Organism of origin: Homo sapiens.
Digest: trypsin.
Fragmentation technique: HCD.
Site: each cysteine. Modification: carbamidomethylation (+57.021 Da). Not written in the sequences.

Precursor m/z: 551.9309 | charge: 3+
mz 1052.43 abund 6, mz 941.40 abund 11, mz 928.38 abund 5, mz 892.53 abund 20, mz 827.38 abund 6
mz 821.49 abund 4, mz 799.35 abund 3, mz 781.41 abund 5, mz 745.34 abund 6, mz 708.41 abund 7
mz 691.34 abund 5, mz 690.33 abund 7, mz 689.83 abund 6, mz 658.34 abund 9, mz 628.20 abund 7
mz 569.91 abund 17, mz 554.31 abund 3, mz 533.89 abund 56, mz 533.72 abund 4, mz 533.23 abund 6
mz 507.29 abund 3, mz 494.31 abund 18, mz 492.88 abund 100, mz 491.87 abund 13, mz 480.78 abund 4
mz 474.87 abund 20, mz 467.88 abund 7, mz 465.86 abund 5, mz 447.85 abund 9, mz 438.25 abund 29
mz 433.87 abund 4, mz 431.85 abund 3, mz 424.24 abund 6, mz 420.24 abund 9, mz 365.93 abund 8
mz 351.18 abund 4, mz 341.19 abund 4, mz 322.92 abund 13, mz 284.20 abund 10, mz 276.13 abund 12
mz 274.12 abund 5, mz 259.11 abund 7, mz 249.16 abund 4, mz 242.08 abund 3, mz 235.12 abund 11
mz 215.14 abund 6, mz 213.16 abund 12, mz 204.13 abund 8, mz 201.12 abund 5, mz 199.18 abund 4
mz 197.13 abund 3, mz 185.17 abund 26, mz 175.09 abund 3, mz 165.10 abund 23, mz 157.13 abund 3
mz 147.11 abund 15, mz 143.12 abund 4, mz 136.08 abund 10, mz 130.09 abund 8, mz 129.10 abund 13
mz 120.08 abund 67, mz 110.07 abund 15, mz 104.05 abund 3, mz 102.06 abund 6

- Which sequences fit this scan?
    FQLSIHEMDDPHGK (confident)

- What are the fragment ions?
  102.06: immonium E, 104.05: immonium M, 110.07: immonium H, 120.08: immonium F, 129.10: y_1-H2O, 130.09: y_1-NH3, 147.11: y_1, 204.13: y_2, 259.11: b_2-NH3, 276.13: b_2, 341.19: y_3, 420.24: y_4-H2O, 438.25: y_4, 533.23: y_9²⁺, 689.83: y_12²⁺, 690.33: y_12²⁺ isotope, 799.35: y_7, 928.38: y_8

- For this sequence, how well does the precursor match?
  Against the calculated m/z of 551.9278, the error is +5.5 ppm.

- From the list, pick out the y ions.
  y1, y2, y3, y4, y7, y8, y9 and y12.